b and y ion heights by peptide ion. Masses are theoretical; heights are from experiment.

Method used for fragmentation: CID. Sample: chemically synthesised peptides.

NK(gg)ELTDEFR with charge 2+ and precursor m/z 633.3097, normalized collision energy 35
#1 283.632; 1600 "y4^2"
#2 300.161; 200 "b4^2"
#3 322.187; 2000 "y2"
#4 357.188; 2400 "b2"
#5 451.230; 1600 "y3"
#6 486.231; 1700 "b3"
#7 546.254; 200 "b8^2"
#8 566.257; 1500 "y4"
#9 576.288; 10000 "y8^2"
#10 599.315; 1100 "b4"
#11 667.305; 3401 "y5"
#12 700.362; 600 "b5"
#13 780.389; 3701 "y6"
#14 815.389; 700 "b6"
#15 909.431; 6699 "y7"
#16 944.432; 800 "b7"
#17 1091.500; 400 "b8"

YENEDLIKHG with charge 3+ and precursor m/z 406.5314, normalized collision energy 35
#1 213.098; 500 "y2"
#2 227.642; 200 "y4^2"
#3 284.184; 1300 "y5^2"
#4 293.113; 2200 "b2"
#5 341.193; 500 "y3"
#6 341.698; 1000 "y6^2"
#7 454.277; 1500 "y4"
#8 463.241; 10000 "y8^2"
#9 527.762; 5601 "y9^2"
#10 536.199; 300 "b4"
#11 567.361; 200 "y5"
#12 651.226; 600 "b5"
#13 682.388; 400 "y6"

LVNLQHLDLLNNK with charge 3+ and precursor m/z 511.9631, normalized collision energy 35
#1 213.160; 900 "b2"
#2 327.203; 200 "b3"
#3 440.287; 100 "b4"
#4 467.261; 200 "b8^2"
#5 483.772; 300 "y8^2"
#6 488.283; 100 "y4"
#7 547.801; 300 "y9^2"
#8 601.367; 100 "y5"
#9 604.343; 500 "y10^2"
#10 661.365; 10000 "y11^2"
#11 710.899; 800 "y12^2"
#12 716.394; 400 "y6"